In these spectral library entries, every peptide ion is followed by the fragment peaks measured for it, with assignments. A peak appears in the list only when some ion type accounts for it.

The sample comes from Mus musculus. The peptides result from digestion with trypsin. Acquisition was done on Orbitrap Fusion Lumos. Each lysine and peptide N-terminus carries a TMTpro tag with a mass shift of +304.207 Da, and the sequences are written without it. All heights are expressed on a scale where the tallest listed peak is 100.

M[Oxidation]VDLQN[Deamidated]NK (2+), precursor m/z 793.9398
305.214 32 intact tag
433.308 22 y1-H2O
451.319 36 y1
452.249 15 b1
487.319 12 b2-CH4SO
548.336 11 y2-NH3
565.362 100 y2
602.346 51 b3-CH4SO
666.341 18 b3
680.388 55 y3
715.430 21 b4-CH4SO
779.428 12 b4
791.420 7 y4-NH3
808.447 13 y4
843.488 27 b5-CH4SO
907.486 8 b5
921.529 22 y5
958.514 40 b6-CH4SO
1022.510 10 b6
1036.554 10 y6
1135.622 7 y7
Confidence: 99%

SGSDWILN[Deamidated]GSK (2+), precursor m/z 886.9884
305.214 25 intact tag
364.250 5 a1
392.246 19 b1
449.267 6 b2
451.319 39 y1
508.304 4 a3
536.299 9 b3
538.351 12 y2
595.372 87 y3
651.326 100 b4
710.399 39 y4
809.409 17 a5
823.482 45 y5
837.404 57 b5
922.493 12 a6
936.565 15 y6
950.487 51 b6
1063.571 24 b7
1122.644 22 y7
1178.597 47 b8
1235.616 6 b9
1322.656 7 b10
1381.719 5 y10
Confidence: 99%

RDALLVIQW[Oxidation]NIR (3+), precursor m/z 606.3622
175.118 45 y1
385.219 12 y3-NH3
559.315 12 b2-NH3
576.341 40 b2
586.309 81 y4-H2O
604.319 36 y4
630.353 29 b3-NH3
732.377 51 y5
732.468 16 a4
743.435 41 b4-NH3
760.460 31 b4
845.551 29 a5
856.519 29 b5-NH3
873.546 69 b5
944.528 45 y7
944.620 37 a6
955.585 14 b6-NH3
972.615 100 b6
1057.614 30 y8
1085.698 60 b7
1170.698 14 y9
1241.734 20 y10
1356.764 15 y11
1415.832 14 b9
1529.876 24 b10
Confidence: 90%

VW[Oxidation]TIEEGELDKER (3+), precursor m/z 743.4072
175.119 70 y1
305.214 54 intact tag
376.287 49 a1
404.283 100 b1
482.792 18 y5^2+
606.357 21 b2
707.409 19 b3
736.465 60 y3
903.965 21 y12-H2O^2+
1150.642 21 y7
1279.685 20 y8
1622.846 26 y11
1807.920 49 y12-NH3
2054.097 19 b12
Confidence: 90%